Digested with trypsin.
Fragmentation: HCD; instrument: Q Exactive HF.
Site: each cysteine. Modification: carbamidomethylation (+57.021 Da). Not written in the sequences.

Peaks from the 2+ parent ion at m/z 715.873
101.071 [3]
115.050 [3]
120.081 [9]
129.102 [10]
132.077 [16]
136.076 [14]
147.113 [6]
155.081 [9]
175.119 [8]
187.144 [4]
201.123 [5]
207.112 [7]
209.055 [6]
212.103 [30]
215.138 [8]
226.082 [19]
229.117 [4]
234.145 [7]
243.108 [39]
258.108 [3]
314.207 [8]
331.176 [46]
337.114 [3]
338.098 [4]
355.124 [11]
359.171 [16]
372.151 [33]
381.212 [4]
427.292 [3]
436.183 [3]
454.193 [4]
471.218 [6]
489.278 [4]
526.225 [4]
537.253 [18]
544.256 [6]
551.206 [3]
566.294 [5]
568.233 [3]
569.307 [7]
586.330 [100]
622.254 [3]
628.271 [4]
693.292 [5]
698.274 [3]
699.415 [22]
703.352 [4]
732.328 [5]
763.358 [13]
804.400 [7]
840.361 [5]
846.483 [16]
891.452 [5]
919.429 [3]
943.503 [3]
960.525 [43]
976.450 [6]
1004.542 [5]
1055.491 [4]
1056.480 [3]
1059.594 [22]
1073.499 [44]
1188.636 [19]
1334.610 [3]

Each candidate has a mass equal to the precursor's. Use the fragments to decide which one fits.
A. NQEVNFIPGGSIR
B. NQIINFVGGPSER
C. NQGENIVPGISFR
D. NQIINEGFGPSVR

A - NQEVNFIPGGSIR.

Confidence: 99%
Peak labels: 175.119 y(1) | 489.278 y(5) | 586.330 y(6) | 699.415 y(7) | 846.483 y(8) | 960.525 y(9) | 1059.594 y(10) | 1188.636 y(11) | 243.108 b(2) | 372.151 b(3) | 471.218 b(4) | 732.328 b(6) | 569.307 y(6)-NH3 | 943.503 y(9)-NH3 | 226.082 b(2)-NH3 | 355.124 b(3)-NH3 | 454.193 b(4)-NH3 | 568.233 b(5)-NH3 | 115.050 int. GG | 155.081 int. PG | 201.123 int. SI | 212.103 int. PGG | 229.117 int. EV | 258.108 int. QE | 101.071 imm(Q) | 120.081 imm(F)